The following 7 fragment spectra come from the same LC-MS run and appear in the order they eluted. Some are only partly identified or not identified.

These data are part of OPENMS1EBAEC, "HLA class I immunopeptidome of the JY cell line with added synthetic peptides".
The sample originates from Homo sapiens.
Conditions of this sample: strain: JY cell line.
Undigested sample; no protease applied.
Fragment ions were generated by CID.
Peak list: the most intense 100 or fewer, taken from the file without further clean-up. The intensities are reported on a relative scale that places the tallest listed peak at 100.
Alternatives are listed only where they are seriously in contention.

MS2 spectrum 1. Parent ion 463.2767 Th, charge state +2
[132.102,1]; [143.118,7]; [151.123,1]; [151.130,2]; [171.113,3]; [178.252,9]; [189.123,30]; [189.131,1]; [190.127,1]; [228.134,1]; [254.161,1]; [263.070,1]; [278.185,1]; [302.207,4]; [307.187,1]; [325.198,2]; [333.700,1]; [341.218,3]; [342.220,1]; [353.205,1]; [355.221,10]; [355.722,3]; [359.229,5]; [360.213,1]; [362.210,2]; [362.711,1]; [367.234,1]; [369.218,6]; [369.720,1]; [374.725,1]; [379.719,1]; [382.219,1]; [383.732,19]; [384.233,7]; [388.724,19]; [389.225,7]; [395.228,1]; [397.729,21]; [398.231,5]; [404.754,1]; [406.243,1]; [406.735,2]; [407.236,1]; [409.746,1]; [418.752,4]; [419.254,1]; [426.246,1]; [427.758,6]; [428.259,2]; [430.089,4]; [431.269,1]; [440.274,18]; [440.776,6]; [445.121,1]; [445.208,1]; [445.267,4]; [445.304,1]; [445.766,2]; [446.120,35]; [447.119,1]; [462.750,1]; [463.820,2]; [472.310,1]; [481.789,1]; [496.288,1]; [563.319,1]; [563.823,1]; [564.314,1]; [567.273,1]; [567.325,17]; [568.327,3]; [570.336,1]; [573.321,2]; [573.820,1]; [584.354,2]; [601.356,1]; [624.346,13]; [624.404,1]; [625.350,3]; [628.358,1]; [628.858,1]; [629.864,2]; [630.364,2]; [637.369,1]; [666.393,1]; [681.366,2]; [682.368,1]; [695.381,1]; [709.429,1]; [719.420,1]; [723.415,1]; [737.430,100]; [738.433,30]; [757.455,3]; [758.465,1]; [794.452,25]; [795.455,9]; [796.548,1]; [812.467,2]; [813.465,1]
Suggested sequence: APRELGLGL (0.99)
Share of listed intensity explained: 65%; Backbone bonds with an ion: 8 of 8; Taxon: Homo sapiens
Peak annotations: [(737.43, "b7"), (738.43, "b7 isotope"), (189.12, "y2"), (794.45, "b8"), (397.73, "b8++"), (388.72, "b8-H2O++"), (567.33, "b5"), (624.35, "b6"), (795.46, "b8 isotope"), (389.23, "b8-H2O++ isotope"), (427.76, "y8++"), (369.22, "b7++"), (398.23, "b8++ isotope"), (359.23, "y4"), (418.75, "y8-H2O++"), (302.21, "y3"), (171.11, "y2-H2O"), (568.33, "b5 isotope"), (341.22, "y4-H2O"), (625.35, "b6 isotope"), (757.46, "y7"), (325.20, "b3"), (428.26, "y8++ isotope"), (190.13, "y2 isotope"), (369.72, "b7++ isotope"), (719.42, "b7-H2O"), (666.39, "internal-PRELGL"), (419.25, "y8-H2O++ isotope"), (472.31, "y5"), (254.16, "internal-PR"), (307.19, "b3-H2O"), (132.10, "y1"), (228.13, "internal-GLG"), (496.29, "internal-PREL"), (601.36, "y6"), (360.21, "b7-H2O++"), (758.47, "y7 isotope"), (342.22, "y4-H2O isotope")]

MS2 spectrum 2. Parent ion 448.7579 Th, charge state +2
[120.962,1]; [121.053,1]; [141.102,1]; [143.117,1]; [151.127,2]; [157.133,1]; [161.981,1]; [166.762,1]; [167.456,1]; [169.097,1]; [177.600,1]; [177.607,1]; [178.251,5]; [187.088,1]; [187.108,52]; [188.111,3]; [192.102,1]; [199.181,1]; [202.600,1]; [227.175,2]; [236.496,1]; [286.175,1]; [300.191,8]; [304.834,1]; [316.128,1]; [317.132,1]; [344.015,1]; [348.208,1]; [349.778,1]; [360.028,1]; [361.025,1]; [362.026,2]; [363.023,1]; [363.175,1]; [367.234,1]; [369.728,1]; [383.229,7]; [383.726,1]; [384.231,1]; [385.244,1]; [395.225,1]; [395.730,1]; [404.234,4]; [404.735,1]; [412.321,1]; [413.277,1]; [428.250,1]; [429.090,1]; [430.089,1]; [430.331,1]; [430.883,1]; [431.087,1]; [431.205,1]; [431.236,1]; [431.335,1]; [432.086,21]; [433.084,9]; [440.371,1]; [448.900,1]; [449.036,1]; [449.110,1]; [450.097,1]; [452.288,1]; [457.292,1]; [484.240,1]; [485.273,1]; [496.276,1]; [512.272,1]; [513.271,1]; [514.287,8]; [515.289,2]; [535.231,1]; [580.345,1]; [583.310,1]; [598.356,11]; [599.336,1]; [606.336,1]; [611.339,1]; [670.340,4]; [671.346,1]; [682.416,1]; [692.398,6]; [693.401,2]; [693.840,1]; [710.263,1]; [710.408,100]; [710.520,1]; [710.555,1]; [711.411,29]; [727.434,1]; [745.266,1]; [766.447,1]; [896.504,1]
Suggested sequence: LLSAEPVPA (0.90)
Share of listed intensity explained: 72%; Backbone bonds with an ion: 6 of 8; Taxon: Homo sapiens
Peak annotations: [(710.41, "b7"), (187.11, "y2"), (711.41, "b7 isotope"), (514.29, "b5"), (383.23, "y4"), (692.40, "b7-H2O"), (670.34, "y7"), (188.11, "y2 isotope"), (693.40, "b7-H2O isotope"), (227.18, "b2"), (515.29, "b5 isotope"), (671.35, "y7 isotope"), (496.28, "b5-H2O"), (384.23, "y4 isotope"), (199.18, "a2"), (512.27, "y5"), (385.24, "b4"), (611.34, "b6"), (169.10, "y2-H2O"), (682.42, "a7"), (286.18, "y3"), (583.31, "y6"), (513.27, "y5 isotope"), (367.23, "b4-H2O"), (896.50, "prec")]
Probable co-eluting peptide: GLKEGIPAL, 2+, precursor 449.27. Ions: y3 300.19, y4 413.28, b4 428.25, b5 485.27, b6 598.36, y6 599.34, y7 727.43, b8 766.45

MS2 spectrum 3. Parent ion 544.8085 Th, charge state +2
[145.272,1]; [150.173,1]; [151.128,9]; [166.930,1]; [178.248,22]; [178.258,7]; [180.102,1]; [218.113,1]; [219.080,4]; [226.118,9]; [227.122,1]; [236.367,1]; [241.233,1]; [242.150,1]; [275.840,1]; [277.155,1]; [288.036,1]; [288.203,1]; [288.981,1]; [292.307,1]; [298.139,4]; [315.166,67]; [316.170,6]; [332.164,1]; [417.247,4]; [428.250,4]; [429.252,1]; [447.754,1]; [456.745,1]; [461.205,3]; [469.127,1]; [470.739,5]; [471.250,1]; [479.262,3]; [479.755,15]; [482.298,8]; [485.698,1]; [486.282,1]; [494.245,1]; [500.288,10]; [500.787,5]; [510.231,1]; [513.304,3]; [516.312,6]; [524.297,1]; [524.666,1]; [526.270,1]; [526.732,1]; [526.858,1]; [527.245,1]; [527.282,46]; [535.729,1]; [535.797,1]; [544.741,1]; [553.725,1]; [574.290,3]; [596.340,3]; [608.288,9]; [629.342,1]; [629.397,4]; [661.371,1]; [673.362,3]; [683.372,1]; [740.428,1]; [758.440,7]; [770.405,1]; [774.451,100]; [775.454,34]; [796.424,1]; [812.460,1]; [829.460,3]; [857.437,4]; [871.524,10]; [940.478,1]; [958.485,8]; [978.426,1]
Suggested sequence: APAPPQVLPQA (0.50) / YLDRLIPQA (0.10)
Different peptides fit this precursor.
Peak annotations, taking the likeliest candidate: [(774.45, "b8"), (315.17, "y3"), (775.45, "b8 isotope"), (226.12, "internal-PQ"), (316.17, "y3 isotope"), (298.14, "y3-NH3"), (428.25, "y4"), (429.25, "y4 isotope"), (661.37, "b7"), (218.11, "y2"), (535.80, "prec-H2O++"), (227.12, "internal-PQ isotope")]
Probable co-eluting peptide: AM[Oxidation]IELVERL, 2+, precursor 545.30. Ions: b2 219.08, y2 288.20, b3 332.16, y3 417.25, b4 461.21, y4 516.31, b5 574.29, y5 629.40, b6 673.36, y6 758.44, y7 871.52

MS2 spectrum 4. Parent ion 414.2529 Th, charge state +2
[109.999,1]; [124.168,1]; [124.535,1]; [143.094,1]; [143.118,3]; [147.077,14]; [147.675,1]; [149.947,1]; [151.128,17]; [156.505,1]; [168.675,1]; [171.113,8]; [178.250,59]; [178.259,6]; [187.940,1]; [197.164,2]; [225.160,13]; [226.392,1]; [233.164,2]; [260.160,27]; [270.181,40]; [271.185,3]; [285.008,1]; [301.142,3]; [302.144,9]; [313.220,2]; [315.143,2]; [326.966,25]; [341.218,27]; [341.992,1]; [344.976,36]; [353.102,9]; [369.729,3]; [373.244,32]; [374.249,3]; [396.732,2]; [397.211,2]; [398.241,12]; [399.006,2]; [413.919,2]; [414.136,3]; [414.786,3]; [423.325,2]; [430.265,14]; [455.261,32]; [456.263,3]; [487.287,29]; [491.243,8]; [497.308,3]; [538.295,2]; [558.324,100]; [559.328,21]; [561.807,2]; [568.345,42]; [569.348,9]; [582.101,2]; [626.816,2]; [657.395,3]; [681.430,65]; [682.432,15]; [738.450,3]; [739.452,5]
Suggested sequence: GLVAGGIIGA (0.99)
Share of listed intensity explained: 68%; Backbone bonds with an ion: 8 of 9; Taxon: Homo sapiens
Peak annotations: [(558.32, "y7"), (681.43, "b8"), (568.35, "b7"), (270.18, "b3"), (455.26, "b6"), (373.24, "y4"), (487.29, "y6"), (260.16, "y3"), (341.22, "b4"), (559.33, "y7 isotope"), (682.43, "b8 isotope"), (430.27, "y5"), (147.08, "y2"), (398.24, "b5"), (569.35, "b7 isotope"), (171.11, "b2"), (738.45, "b9"), (143.12, "a2"), (271.19, "b3 isotope"), (456.26, "b6 isotope"), (374.25, "y4 isotope"), (657.40, "y8"), (313.22, "a4")]

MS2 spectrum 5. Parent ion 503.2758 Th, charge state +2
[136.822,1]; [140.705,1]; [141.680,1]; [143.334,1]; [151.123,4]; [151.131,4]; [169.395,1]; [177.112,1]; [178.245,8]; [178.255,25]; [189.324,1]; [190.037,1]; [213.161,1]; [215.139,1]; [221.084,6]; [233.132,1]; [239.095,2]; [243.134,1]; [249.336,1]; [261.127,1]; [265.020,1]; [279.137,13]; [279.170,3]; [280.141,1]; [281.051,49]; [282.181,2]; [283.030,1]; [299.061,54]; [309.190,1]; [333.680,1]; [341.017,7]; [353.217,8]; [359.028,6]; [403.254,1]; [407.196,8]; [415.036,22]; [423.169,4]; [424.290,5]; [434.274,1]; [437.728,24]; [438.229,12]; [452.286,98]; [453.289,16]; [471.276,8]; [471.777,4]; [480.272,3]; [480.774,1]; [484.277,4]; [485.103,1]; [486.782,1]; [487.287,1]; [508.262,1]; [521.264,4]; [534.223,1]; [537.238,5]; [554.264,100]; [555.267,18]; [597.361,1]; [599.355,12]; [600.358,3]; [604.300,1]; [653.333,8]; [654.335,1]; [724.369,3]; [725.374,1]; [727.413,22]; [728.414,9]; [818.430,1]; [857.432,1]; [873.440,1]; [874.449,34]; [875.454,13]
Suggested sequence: APLAVFQM[Oxidation]L (0.99)
Share of listed intensity explained: 60%; Backbone bonds with an ion: 6 of 8
Peak annotations: [(554.26, "y4"), (452.29, "b5"), (874.45, "b8"), (727.41, "b7"), (555.27, "y4 isotope"), (453.29, "b5 isotope"), (875.45, "b8 isotope"), (279.14, "y2"), (599.36, "b6"), (728.41, "b7 isotope"), (353.22, "b4"), (653.33, "y5"), (471.28, "prec-CH4SO++"), (407.20, "y3"), (424.29, "a5"), (537.24, "y4-NH3"), (471.78, "prec-CH4SO++ isotope"), (423.17, "internal-FQM[Oxidation]"), (600.36, "b6 isotope"), (724.37, "y6"), (282.18, "b3"), (215.14, "y2-CH4SO"), (654.34, "y5 isotope"), (725.37, "y6 isotope"), (280.14, "y2 isotope"), (434.27, "b5-H2O"), (261.13, "y2-H2O")]

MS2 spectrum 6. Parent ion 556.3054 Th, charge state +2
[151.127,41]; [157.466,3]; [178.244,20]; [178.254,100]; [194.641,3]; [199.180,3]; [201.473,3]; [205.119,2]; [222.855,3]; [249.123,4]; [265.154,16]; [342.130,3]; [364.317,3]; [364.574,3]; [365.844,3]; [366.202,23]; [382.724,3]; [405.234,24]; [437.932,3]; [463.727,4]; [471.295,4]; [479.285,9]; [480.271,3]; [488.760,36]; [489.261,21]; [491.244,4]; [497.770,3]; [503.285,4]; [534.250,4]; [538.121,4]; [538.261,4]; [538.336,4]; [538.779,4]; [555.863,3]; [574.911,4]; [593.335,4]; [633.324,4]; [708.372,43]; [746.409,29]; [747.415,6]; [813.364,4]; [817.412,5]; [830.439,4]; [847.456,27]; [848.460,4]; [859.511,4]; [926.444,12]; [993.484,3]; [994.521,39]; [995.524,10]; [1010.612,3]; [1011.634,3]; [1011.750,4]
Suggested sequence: LLYENITFV (0.99)
Share of listed intensity explained: 30%; Backbone bonds with an ion: 5 of 8; Taxon: Homo sapiens
Peak annotations: [(994.52, "b8"), (746.41, "b6"), (847.46, "b7"), (366.20, "y3"), (265.15, "y2"), (995.52, "b8 isotope"), (479.29, "y4"), (747.42, "b6 isotope"), (633.32, "b5"), (593.34, "y5"), (848.46, "b7 isotope"), (199.18, "a2")]

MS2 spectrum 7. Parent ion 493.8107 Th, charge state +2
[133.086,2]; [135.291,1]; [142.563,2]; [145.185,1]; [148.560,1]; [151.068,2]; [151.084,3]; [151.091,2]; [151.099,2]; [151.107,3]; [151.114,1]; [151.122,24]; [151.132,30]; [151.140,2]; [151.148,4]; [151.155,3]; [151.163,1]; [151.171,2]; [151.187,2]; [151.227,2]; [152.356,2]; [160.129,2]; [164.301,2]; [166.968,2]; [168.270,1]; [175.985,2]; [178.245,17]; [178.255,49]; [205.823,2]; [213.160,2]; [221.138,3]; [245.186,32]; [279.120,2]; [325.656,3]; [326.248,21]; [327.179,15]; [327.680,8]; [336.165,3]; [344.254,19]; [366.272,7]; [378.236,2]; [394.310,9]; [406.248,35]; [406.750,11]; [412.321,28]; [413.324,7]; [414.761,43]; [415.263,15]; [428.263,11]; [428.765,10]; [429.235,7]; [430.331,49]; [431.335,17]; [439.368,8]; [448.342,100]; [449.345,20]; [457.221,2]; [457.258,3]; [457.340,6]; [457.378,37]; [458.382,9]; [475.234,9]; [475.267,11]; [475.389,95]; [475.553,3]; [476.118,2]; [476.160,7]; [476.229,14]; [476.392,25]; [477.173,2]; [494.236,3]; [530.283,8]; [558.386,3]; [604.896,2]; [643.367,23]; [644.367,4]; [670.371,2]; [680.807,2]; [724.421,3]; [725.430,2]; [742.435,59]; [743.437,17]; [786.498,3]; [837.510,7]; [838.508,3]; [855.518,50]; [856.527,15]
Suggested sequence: SLLDTLVLL (0.99)
Share of listed intensity explained: 24%; Backbone bonds with an ion: 6 of 8; Taxon: Homo sapiens
Peak annotations: [(742.44, "b7"), (855.52, "b8"), (245.19, "y2"), (643.37, "b6"), (344.25, "y3"), (743.44, "b7 isotope"), (856.53, "b8 isotope"), (530.28, "b5"), (837.51, "b8-H2O"), (429.24, "b4"), (457.34, "y4"), (644.37, "b6 isotope"), (786.50, "y7"), (558.39, "y5"), (838.51, "b8-H2O isotope"), (724.42, "b7-H2O"), (725.43, "b7-H2O isotope")]